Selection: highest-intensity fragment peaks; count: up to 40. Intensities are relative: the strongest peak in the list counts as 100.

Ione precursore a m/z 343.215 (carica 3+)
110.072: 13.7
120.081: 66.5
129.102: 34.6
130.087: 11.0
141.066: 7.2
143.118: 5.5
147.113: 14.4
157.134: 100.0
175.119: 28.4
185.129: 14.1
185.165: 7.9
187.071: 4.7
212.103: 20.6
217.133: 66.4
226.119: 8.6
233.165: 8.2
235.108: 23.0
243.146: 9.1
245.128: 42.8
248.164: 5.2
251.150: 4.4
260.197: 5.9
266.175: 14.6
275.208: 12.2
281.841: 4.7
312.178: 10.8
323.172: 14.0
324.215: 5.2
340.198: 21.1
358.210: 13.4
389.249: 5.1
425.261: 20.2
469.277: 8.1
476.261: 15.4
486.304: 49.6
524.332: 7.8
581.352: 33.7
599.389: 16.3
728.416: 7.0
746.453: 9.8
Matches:
- AIPFLPNKK (99%)
Modified residues: none
Matched intensity: 67%
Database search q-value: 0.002
Order not fixed by the main ion series: A1-I2
Peaks accounted for:
120.08 → immonium F
129.10 → y1-H2O
130.09 → y1-NH3
147.11 → y1
157.13 → a2
185.13 → b2
212.10 → internal PN
217.13 → internal PF-CO
243.15 → internal NK
245.13 → internal PF
275.21 → y2
281.84 → y7³⁺
340.20 → internal PNK
358.21 → internal IPF
389.25 → y3
469.28 → y4-NH3
486.30 → y4
599.39 → y5
746.45 → y6

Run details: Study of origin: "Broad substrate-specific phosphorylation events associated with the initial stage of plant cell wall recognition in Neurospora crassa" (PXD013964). Species: Neurospora crassa. Recorded for this sample: strain: FGSC 2489; genotype: wild type; medium: Vogel's salts, pre-grown on 2% sucrose; treatment: glucomannodextrins; dose: 2 mM; time: 2 minute. The peptides result from digestion with trypsin. The mass spectrometer used for acquisition was Q Exactive.